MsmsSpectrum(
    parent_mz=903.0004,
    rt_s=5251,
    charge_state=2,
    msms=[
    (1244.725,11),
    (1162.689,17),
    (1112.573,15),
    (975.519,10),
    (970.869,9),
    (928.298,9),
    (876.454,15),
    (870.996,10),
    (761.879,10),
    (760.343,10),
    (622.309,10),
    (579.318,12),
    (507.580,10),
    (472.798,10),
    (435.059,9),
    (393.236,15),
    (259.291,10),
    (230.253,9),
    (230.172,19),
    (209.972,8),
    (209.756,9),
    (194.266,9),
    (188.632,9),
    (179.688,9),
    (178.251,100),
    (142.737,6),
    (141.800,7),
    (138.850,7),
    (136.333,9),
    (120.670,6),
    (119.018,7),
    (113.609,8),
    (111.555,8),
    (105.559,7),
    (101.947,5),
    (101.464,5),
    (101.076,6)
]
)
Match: [+229.1629]-YWPAEVHLM[+15.9949]GK[+229.1629] (fairly high, 90%)
Modifications: a TMT 6/10/11-plex tag on the N-terminus, oxidation on M9 and a TMT 6/10/11-plex tag on K11
Molecular formula: C79[13C]8H131N17[15N]2O20S
Monoisotopic mass: 1803.9748 Da
Mass error: +6.4 ppm
Share of listed intensity explained: 25%
Bond coverage: 5 of 10
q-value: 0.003
Measured neutral mass: 1803.986 Da
Order taken from the database: P3-E5, L8-K11
Assigned peaks: tag ion at 230.172, y(9)-CH4SO at 1162.689, b(1) at 393.236, b(7) at 1112.573, b(5) at 876.454, b(2) at 579.318, b(6) at 975.519, p-CH4SO++ at 870.996

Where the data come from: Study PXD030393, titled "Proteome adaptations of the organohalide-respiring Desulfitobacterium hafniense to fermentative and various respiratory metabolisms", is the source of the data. The sample is from Desulfitobacterium hafniense DCB-2. Sample details: strain: DCB-2; material: cells; extract: OFF-Gel peptide fraction; fraction: 09. The protease here was trypsin. Instrument = Orbitrap Fusion Lumos; fragmentation = HCD.